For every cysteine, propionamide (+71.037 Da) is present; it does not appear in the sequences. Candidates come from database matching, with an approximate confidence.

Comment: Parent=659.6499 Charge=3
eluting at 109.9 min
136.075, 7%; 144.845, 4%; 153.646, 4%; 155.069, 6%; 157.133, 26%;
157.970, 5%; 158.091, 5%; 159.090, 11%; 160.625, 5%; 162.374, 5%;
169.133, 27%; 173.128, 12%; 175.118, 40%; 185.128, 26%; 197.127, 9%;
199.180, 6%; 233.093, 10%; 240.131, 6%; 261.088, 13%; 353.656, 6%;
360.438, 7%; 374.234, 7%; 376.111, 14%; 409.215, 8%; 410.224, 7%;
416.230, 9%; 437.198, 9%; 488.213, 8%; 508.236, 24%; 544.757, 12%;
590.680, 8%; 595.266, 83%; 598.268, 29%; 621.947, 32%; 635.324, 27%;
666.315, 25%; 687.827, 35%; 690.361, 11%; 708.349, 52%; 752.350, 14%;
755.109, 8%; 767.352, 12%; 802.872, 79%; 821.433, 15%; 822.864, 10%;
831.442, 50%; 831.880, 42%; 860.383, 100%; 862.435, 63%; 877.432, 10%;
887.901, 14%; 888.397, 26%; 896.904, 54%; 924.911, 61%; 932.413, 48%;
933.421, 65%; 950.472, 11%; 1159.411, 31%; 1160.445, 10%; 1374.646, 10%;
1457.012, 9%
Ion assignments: y1 = 175.118, y3 = 409.215, y6 = 666.315, y8 = 862.435, y13++ = 767.352, y15++ = 896.904, y15+++ = 598.268, y16++ = 932.413, y16+++ = 621.947, b2 = 185.128, y1-NH3 = 158.091, y14-NH3++ = 822.864, y15-H2O++ = 887.901, y15-NH3++ = 888.397, a2 = 157.133
Possible peptides:
- LAMQEFMILPVGAESFR and a potassium ion in place of a proton (+37.956 Da), position not fixed by the fragments, 40%
Measured neutral mass: 1975.928 Da

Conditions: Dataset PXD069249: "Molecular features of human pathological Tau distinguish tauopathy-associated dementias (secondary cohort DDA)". Sample from Homo sapiens. Brain homogenised, sarkosyl-insoluble fraction isolated, FASP digestion with trypsin, C18 desalting; nanoLC (120 min gradient, C18) on Q Exactive, label-free DDA with HCD. Peptides were generated by digestion with trypsin. Mass spectrometer: Q Exactive HF. Fragmentation method: HCD.